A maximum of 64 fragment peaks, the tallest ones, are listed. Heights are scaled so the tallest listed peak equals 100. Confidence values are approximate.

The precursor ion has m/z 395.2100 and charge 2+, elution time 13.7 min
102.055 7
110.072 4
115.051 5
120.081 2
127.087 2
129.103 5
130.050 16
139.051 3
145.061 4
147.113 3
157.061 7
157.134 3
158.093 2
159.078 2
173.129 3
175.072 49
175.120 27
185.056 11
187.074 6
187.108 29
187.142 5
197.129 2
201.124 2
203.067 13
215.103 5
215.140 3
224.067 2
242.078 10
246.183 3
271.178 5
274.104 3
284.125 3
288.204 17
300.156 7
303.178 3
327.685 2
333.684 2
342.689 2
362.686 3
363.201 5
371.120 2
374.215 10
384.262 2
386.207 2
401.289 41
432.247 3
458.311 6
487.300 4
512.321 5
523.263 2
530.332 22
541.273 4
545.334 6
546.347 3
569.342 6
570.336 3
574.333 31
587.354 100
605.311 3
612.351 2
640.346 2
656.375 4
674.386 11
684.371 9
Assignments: 587.354 = y5 | 175.072 = a2 | 401.289 = y3 | 175.120 = y1 | 530.332 = y4 | 288.204 = y2 | 203.067 = b2 | 185.056 = b2-H2O | 674.386 = y6 | 242.078 = b3-H2O | 102.055 = Imm-E | 300.156 = int. GEL | 569.342 = y5-H2O | 512.321 = y4-H2O | 271.178 = y2-NH3 | 145.061 = int. SG | 656.375 = y6-H2O | 274.104 = int. SGE | 158.093 = y1-NH3 | 384.262 = y3-NH3 | 371.120 = b4-H2O | 386.207 = parent-H2O++
Top hit: DSGELIR (confidence 0.99)
Elemental formula: C32H56N10O13
Calculated mass: 788.4028 Da
Precursor mass error: +3.3 ppm
Explained intensity: 61%
Protein: Methyl-accepting chemotaxis protein, putative (DVU_3035, Q726S1)
Location: 517-523
Organism: Nitratidesulfovibrio vulgaris
Measured neutral mass: 788.405 Da
Stretches of unproven order: none

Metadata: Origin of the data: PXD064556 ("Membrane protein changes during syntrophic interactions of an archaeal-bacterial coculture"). The study covers Nitratidesulfovibrio vulgaris str. Hildenborough and Methanococcus maripaludis S2. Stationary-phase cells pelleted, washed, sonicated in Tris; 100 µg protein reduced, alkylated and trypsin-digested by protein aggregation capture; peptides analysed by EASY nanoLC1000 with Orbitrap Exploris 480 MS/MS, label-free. Sample details: material: whole cells; medium: CCMA medium, anaerobic, 37 °C; time: stationary phase. For digestion, trypsin was used. Instrument and fragmentation method: Orbitrap Exploris 480, HCD.